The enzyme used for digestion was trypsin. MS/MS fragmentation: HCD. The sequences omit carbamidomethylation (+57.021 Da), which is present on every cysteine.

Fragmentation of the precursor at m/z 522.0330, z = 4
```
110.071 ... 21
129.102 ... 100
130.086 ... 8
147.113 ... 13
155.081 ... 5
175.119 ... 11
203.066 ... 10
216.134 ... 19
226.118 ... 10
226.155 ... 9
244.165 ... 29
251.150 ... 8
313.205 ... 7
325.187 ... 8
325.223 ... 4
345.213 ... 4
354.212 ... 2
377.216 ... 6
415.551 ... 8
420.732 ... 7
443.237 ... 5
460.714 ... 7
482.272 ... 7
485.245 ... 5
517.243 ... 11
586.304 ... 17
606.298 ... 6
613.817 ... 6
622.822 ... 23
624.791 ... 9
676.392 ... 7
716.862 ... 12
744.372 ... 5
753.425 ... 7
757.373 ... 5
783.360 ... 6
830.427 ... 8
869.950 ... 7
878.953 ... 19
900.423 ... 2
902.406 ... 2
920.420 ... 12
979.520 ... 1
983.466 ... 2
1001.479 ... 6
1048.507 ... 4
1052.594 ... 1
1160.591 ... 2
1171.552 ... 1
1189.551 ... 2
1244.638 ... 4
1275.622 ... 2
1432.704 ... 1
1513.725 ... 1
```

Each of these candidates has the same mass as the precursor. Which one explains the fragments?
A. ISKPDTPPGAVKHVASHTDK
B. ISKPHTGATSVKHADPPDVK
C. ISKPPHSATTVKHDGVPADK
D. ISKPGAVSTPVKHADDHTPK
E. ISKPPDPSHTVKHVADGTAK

D, namely ISKPGAVSTPVKHADDHTPK. The number of matched b and y ions is 5 for A, 4 for B, 4 for C, 16 for D and 4 for E.

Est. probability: 99%
Peak identities:
m/z 110.071: imm(H)
m/z 129.102: y1-H2O
m/z 130.086: y1-NH3
m/z 147.113: y1
m/z 155.081: PG internal
m/z 216.134: SK internal
m/z 226.118: PGA internal
m/z 226.155: y2-H2O
m/z 244.165: y2
m/z 325.187: PGAV internal
m/z 325.223: PVK internal
m/z 345.213: y3
m/z 354.212: KPGA internal
m/z 415.551: y11+++
m/z 460.714: y8++
m/z 482.272: y4
m/z 586.304: y17+++
m/z 613.817: y11-H2O++
m/z 622.822: y11++
m/z 716.862: y13++
m/z 783.360: y7
m/z 830.427: y16++
m/z 869.950: y17-H2O++
m/z 878.953: y17++
m/z 902.406: y8-H2O
m/z 920.420: y8
m/z 1048.507: y9
m/z 1244.638: y11
m/z 1432.704: y13